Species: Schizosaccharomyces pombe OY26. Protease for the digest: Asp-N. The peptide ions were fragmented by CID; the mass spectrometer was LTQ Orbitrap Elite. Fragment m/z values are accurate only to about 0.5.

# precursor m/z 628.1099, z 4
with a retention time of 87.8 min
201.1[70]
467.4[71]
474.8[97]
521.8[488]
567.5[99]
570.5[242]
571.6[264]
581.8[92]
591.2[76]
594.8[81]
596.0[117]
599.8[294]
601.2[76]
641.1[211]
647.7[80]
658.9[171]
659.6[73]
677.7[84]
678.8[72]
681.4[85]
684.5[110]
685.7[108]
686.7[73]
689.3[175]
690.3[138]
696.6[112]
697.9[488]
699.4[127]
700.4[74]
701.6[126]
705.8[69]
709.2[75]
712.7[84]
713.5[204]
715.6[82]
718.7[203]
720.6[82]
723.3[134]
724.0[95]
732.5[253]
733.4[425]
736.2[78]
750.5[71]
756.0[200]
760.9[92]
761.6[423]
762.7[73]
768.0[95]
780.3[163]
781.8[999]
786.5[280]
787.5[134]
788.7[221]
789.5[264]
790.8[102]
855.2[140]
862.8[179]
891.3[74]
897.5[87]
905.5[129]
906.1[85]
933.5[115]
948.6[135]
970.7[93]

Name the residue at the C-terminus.
The residue is lysine (K).

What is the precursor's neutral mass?
2508.410 Da, obtained as 4 × (m/z − 1.00728).

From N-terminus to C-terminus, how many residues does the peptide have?
The peptide is 22 residues long.

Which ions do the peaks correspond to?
[(570.5, "y5"), (699.4, "y6 +E"), (786.5, "y7 +S"), (933.5, "y8 +F"), (467.4, "y8²⁺"), (567.5, "y10²⁺ +SL"), (641.1, "y11²⁺ +F"), (697.9, "y12²⁺ +L"), (733.4, "y13²⁺ +A"), (781.8, "y14²⁺ +P"), (521.8, "y14³⁺"), (855.2, "y15²⁺ +F"), (905.5, "y16²⁺ +T"), (761.6, "y20³⁺"), (948.6, "b8"), (862.8, "b15²⁺"), (970.7, "b17²⁺ +SE"), (647.7, "b17³⁺"), (718.7, "b19³⁺ +GR"), (681.4, "y6-H2O"), (201.1, "a2"), (732.5, "b13²⁺ or y19³⁺"), (787.5, "y7 M+1")]

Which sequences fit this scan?
DLSKKKTFPALFSLFSEGRLPK (0.99)

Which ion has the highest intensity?
The m/z 781.8 peak is y14²⁺, meaning the last 14 residues (PALFSLFSEGRLPK), charge 2+.

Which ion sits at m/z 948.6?
m/z 948.6 is b8: the first 8 residues (DLSKKKTF), charge 1+.